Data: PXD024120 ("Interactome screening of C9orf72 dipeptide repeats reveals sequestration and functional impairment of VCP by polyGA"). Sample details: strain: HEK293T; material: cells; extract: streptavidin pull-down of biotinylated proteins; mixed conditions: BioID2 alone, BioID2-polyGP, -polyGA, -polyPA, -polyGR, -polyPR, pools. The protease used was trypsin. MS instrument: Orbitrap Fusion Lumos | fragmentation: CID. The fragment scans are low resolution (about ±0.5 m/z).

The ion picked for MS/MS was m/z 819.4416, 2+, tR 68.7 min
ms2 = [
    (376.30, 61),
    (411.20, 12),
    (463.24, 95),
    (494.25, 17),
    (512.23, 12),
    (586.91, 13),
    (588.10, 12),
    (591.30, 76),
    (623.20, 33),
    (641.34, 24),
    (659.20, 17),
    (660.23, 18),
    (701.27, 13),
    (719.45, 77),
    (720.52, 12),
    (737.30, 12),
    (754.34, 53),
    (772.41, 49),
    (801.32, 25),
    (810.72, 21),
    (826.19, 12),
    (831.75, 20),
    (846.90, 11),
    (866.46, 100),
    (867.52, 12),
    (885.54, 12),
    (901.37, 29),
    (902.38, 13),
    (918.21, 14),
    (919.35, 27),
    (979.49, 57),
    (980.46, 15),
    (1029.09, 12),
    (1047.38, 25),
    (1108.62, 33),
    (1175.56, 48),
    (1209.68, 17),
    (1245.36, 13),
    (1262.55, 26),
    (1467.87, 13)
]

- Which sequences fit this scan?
  EWLTELFQQSK(+229.16)
Confidence: firm, 99%

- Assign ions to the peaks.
  376.30 y1, 463.24 y2, 591.30 y3, 719.45 y4, 866.46 y5, 979.49 y6, 1108.62 y7, 1209.68 y8, 659.20 b5, 772.41 b6, 919.35 b7, 1047.38 b8, 1175.56 b9, 1262.55 b10, 411.20 b3-H2O, 512.23 b4-H2O, 641.34 b5-H2O, 754.34 b6-H2O, 901.37 b7-H2O, 810.72 p-H2O^2+, 720.52 y4 isotope, 867.52 y5 isotope, 902.38 b7-H2O isotope, 980.46 y6 isotope